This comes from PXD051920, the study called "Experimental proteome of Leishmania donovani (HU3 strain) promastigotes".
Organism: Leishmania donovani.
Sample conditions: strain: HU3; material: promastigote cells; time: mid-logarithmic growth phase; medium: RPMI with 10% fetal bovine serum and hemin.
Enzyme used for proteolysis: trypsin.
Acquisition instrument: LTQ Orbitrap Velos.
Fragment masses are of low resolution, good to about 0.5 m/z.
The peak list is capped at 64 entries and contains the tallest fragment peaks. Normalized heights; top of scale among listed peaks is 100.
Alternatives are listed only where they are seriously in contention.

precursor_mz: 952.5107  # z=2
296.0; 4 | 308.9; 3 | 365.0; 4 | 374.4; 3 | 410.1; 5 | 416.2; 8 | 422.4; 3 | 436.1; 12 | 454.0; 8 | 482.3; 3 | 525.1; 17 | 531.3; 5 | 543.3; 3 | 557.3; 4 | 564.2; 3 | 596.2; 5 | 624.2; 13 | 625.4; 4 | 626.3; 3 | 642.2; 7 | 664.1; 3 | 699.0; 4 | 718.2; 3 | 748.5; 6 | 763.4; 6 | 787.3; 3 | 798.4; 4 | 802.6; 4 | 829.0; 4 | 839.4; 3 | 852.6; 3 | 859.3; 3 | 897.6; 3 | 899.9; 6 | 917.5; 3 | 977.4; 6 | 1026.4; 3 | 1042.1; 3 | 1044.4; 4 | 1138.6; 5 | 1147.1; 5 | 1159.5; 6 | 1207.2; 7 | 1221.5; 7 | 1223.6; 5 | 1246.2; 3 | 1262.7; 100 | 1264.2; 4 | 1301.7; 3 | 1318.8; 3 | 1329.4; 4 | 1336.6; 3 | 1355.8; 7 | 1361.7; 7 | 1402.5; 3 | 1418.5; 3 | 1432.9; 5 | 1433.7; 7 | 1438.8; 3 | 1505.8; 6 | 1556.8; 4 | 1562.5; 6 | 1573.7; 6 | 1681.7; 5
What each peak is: 1262.7: y12; 525.1: b6-H2O; 624.2: b7-H2O; 454.0: b5-H2O; 642.2: b7; 1361.7: y13; 977.4: y9; 531.3: y5; 296.0: b3-H2O; 543.3: b6; 839.4: y17^2+
What it could be:
1. EPSSAAVPTSYAVLSLPSK (90%)
Monoisotopic mass: 1902.9939 Da
Precursor error: +6.8 ppm
Explained intensity: 43%
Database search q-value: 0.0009